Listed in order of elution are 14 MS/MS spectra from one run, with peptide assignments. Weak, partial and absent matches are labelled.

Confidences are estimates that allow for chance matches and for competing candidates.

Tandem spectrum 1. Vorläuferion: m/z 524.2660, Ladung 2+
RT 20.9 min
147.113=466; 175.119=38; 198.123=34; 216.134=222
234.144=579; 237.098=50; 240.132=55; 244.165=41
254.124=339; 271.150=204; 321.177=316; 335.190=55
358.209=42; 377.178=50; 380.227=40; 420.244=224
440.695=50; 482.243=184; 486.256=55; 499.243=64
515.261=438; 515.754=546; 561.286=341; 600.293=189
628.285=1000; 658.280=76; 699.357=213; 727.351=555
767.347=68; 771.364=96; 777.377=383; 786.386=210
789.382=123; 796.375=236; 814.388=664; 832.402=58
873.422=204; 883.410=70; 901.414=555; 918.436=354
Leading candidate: NRPMEVSSK [0.99]
PTMs: none
Annotation:
147.11  y1
216.13  y2-H2O
234.14  y2
254.12  b2-NH3
271.15  b2
321.18  y3
420.24  y4
499.24  b4
515.26  precursor-H2O²⁺
515.75  precursor-NH3²⁺
600.29  a5
628.29  b5
699.36  a6
727.35  b6
777.38  y7
786.39  a7
796.38  b7-H2O
814.39  b7
873.42  a8
883.41  b8-H2O
901.41  b8

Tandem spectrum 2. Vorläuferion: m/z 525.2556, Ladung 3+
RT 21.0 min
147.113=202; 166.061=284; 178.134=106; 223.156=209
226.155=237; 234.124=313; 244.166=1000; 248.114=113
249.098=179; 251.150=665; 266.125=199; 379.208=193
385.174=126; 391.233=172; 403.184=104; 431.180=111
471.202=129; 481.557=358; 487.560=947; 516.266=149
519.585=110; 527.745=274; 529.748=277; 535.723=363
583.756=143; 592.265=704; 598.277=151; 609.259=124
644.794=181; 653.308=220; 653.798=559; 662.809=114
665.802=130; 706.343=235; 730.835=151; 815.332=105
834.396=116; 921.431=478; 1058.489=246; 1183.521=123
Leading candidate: LHQHHSQGEEFPK [0.99]
PTMs: none
Annotation:
147.11  y1
223.16  a2
226.16  y2-H2O
244.17  y2
251.15  b2
266.13  internal HQ
379.21  b3
391.23  y3
403.18  internal HQH
487.56  y12³⁺
516.27  b4
527.75  b9²⁺
529.75  y9²⁺
583.76  b10-NH3²⁺
592.27  b10²⁺
598.28  y10²⁺
653.31  y11-H2O²⁺
653.80  y11-NH3²⁺
665.80  b11²⁺
706.34  y6
730.84  y12²⁺
834.40  y7
921.43  y8
1058.49  y9
1183.52  b10

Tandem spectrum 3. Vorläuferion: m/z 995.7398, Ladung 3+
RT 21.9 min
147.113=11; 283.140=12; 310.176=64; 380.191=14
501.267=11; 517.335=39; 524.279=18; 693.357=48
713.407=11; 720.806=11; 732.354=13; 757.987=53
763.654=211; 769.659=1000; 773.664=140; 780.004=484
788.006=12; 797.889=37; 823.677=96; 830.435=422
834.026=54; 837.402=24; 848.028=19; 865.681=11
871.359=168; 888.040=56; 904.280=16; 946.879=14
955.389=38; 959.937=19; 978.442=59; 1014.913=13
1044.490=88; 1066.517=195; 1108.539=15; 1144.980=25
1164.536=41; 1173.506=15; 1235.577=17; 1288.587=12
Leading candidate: no peptide assigned

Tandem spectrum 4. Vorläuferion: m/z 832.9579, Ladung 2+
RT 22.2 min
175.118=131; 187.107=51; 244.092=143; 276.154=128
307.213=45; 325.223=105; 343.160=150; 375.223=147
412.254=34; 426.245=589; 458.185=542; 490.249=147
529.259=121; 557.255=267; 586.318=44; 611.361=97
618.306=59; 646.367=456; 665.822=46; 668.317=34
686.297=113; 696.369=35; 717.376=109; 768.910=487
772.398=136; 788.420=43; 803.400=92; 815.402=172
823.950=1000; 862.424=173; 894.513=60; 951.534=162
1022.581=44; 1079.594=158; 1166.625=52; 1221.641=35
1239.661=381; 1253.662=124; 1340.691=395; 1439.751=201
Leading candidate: KPVSSSGAGPSVGKPPGR [0.99]
PTMs: none
Annotation:
175.12  y1
187.11  internal VS
307.21  b3-H2O
325.22  b3
412.25  b4
426.25  y4
586.32  b6
611.36  y6
696.37  b8-H2O
768.91  y17²⁺
823.95  precursor-H2O²⁺
894.51  y9
951.53  y10
1079.59  y12
1166.63  y13
1239.66  b14
1253.66  y14
1340.69  y15
1439.75  y16

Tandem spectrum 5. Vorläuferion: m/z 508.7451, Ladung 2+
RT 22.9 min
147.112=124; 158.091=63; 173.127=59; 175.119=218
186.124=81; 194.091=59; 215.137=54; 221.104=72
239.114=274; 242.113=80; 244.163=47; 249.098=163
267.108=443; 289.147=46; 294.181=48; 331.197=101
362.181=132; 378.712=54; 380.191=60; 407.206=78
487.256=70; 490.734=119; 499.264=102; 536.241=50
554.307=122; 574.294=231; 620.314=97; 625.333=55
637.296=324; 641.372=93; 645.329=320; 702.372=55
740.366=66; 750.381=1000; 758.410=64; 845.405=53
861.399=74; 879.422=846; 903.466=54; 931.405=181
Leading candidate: HEITETMR [0.99]
PTMs: none
Annotation:
158.09  y1-NH3
175.12  y1
215.14  internal IT
239.11  a2
249.10  b2-H2O
267.11  b2
362.18  b3-H2O
380.19  b3
407.21  y3
637.30  y5
750.38  y6
879.42  y7

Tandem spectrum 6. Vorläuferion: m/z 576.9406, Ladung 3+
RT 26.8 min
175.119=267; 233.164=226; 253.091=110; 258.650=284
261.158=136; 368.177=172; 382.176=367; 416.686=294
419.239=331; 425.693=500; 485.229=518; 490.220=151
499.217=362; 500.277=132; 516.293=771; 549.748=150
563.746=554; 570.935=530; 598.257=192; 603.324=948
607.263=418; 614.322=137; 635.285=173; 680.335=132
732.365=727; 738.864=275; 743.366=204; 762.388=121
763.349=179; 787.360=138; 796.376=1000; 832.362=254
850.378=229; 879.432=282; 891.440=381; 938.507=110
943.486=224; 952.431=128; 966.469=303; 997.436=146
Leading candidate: HDRPEQSFESPPFR [0.99]
PTMs: none
Annotation:
175.12  y1
253.09  b2
258.65  y4²⁺
382.18  b6²⁺
416.69  b7-H2O²⁺
419.24  y3
425.69  b7²⁺
490.22  b8-H2O²⁺
516.29  y4
563.75  b9²⁺
570.94  precursor-H2O³⁺
598.26  b10-H2O²⁺
603.32  y5
607.26  b10²⁺
635.29  b5
732.37  y6
738.86  y12²⁺
763.35  b6
796.38  y13²⁺
832.36  b7-H2O
850.38  b7
879.43  y7
966.47  y8

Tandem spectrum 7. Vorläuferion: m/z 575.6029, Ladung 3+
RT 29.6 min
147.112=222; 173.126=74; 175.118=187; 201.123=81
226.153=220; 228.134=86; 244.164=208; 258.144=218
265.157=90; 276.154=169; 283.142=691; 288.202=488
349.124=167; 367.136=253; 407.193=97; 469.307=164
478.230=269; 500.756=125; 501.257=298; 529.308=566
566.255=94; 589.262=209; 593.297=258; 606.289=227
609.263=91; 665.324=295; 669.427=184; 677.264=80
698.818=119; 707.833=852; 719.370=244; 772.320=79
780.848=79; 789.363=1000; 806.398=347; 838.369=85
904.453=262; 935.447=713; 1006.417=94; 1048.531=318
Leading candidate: FYNDHLESLQAMEK [0.99]
PTMs: none
Annotation:
147.11  y1
173.13  internal SL-CO
201.12  internal SL
258.14  y2-H2O
276.15  y2
283.14  a2
367.14  internal NDH
407.19  y3
478.23  y4
589.26  y5-NH3
593.30  y10²⁺
606.29  y5
677.26  b5
707.83  y12²⁺
719.37  y6
789.36  y13²⁺
806.40  y7
935.45  y8
1006.42  b8
1048.53  y9

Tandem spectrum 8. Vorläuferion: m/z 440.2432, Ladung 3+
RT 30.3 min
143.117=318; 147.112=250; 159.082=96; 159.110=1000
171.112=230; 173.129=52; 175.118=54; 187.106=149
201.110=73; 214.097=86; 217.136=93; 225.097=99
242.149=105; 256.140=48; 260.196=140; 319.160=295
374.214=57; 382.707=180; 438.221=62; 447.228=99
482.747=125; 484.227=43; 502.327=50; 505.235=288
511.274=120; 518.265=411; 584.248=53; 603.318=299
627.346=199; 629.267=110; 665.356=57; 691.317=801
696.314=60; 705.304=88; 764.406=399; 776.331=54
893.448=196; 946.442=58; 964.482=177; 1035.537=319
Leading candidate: IGIAAEHGYFLK [0.99]
PTMs: none
Annotation:
143.12  a2
147.11  y1
171.11  b2
242.15  internal GIA
260.20  y2
382.71  y6²⁺
438.22  y7-H2O²⁺
447.23  y7²⁺
482.75  y8²⁺
518.27  y9²⁺
603.32  y11²⁺
627.35  y5
764.41  y6
893.45  y7
964.48  y8

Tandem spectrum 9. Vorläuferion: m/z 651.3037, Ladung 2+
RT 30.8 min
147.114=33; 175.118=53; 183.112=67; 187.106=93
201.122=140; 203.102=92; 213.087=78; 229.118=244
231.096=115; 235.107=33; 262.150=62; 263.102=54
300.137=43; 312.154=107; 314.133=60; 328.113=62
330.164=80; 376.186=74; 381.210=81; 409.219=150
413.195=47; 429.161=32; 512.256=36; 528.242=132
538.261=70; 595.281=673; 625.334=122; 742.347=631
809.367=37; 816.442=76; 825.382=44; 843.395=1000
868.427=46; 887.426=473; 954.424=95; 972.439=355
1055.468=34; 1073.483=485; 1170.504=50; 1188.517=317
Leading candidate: LDTETFGEFSR [0.99]
PTMs: none
Annotation:
175.12  y1
201.12  a2
203.10  internal TE-CO
213.09  internal TE-H2O
229.12  b2
231.10  internal TE
235.11  internal FS
262.15  y2
312.15  b3-H2O
330.16  b3
409.22  y3
413.20  y7-H2O²⁺
528.24  y9-H2O²⁺
538.26  y4
595.28  y5
742.35  y6
825.38  y7-H2O
843.40  y7
954.42  y8-H2O
972.44  y8
1055.47  y9-H2O
1073.48  y9
1170.50  y10-H2O
1188.52  y10

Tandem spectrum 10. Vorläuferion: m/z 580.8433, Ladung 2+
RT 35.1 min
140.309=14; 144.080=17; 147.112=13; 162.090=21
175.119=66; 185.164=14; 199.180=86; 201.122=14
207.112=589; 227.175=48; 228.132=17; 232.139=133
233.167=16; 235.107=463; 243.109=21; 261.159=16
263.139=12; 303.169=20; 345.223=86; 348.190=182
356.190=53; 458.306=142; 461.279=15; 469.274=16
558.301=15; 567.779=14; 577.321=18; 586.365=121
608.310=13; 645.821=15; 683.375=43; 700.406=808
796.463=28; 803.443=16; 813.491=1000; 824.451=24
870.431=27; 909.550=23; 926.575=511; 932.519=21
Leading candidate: SFILNQLLGR [0.99]
PTMs: none
Annotation:
175.12  y1
199.18  internal IL-CO
207.11  a2
227.18  internal IL
228.13  internal LN
232.14  y2
235.11  b2
243.11  internal NQ
261.16  internal FI
345.22  y3
348.19  b3
356.19  internal LNQ
458.31  y4
461.28  b4
469.27  internal ILNQ
586.37  y5
683.38  y6-NH3
700.41  y6
796.46  y7-NH3
813.49  y7
909.55  y8-NH3
926.58  y8

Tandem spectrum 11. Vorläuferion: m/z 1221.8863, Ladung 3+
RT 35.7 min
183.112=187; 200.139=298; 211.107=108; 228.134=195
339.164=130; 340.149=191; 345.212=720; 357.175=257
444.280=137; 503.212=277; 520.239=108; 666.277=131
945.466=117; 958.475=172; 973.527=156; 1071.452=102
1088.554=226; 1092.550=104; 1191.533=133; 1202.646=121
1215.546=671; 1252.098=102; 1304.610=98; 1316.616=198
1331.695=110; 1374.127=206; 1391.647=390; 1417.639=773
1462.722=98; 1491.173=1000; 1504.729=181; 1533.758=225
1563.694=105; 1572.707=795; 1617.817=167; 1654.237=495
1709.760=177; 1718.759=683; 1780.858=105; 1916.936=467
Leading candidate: QVEYYFSDENLENDHYLISLMDEEGWVPTK [0.99]
PTMs: none
Annotation:
200.14  a2
211.11  b2-NH3
228.13  b2
339.16  b3-H2O
340.15  b3-NH3
345.21  y3
357.18  b3
444.28  y4
503.21  b4-NH3
520.24  b4
666.28  b5-NH3
945.47  y8
1071.45  b17-H2O²⁺
1191.53  y10
1252.10  y21²⁺
1304.61  y11
1316.62  y22²⁺
1374.13  y23²⁺
1391.65  y12
1417.64  y24²⁺
1491.17  y25²⁺
1504.73  y13
1563.69  y26-H2O²⁺
1572.71  y26²⁺
1617.82  y14
1654.24  y27²⁺
1709.76  y28-H2O²⁺
1718.76  y28²⁺

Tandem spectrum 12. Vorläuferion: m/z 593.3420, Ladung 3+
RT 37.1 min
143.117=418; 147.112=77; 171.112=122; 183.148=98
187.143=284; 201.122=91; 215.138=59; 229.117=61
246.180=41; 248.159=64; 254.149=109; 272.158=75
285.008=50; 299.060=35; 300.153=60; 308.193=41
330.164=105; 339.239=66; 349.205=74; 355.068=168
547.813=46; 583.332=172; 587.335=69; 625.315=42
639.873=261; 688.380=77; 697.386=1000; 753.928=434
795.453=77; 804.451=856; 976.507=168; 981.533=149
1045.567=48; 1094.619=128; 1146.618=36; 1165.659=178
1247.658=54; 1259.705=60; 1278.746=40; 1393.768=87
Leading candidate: no peptide assigned

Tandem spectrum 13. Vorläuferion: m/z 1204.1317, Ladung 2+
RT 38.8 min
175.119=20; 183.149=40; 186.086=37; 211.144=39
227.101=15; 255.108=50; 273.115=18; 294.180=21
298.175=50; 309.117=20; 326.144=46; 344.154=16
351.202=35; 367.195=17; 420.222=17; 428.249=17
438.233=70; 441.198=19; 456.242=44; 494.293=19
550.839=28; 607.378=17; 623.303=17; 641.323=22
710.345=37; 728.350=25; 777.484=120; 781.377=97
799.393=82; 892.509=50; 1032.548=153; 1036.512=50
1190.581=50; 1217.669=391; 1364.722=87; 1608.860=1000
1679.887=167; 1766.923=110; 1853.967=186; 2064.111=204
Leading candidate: GQSAPLSSAPFFPEVDGLLSLFK [0.99]
PTMs: none
Annotation:
183.15  internal PL-CO
186.09  b2
211.14  internal PL
227.10  internal PE
255.11  b3-H2O
273.12  b3
294.18  y2
298.18  internal PLS
326.14  b4-H2O
344.15  b4
441.20  internal PEVD
456.24  internal PLSSA
494.29  y4
607.38  y5
623.30  b7-H2O
641.32  b7
710.35  b8-H2O
728.35  b8
777.48  y7
781.38  b9-H2O
799.39  b9
892.51  y8
1032.55  y19²⁺
1190.58  b12
1217.67  y11
1364.72  y12
1608.86  y14
1679.89  y15
1766.92  y16
1853.97  y17
2064.11  y19

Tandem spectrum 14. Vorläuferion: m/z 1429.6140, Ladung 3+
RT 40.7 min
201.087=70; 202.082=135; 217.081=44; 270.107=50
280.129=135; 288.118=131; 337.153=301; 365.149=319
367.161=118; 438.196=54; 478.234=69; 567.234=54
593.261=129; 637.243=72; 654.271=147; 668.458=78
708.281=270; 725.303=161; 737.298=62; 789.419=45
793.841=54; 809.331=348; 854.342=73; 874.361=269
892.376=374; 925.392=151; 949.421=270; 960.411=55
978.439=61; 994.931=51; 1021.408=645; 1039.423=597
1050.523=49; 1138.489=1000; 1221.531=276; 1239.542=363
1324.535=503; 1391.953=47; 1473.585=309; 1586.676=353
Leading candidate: unidentified

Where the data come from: Species sampled: Arabidopsis thaliana. The study maps the protein interaction landscape of the plant SnRK1 kinase complex in Arabidopsis. This part holds affinity purification–mass spectrometry runs of GSrhino-tagged SnRK1 subunits and interactors, expressed in cell cultures or seedlings, with some experiments using DSP cross-linking or digitonin. Protease for the digest: trypsin.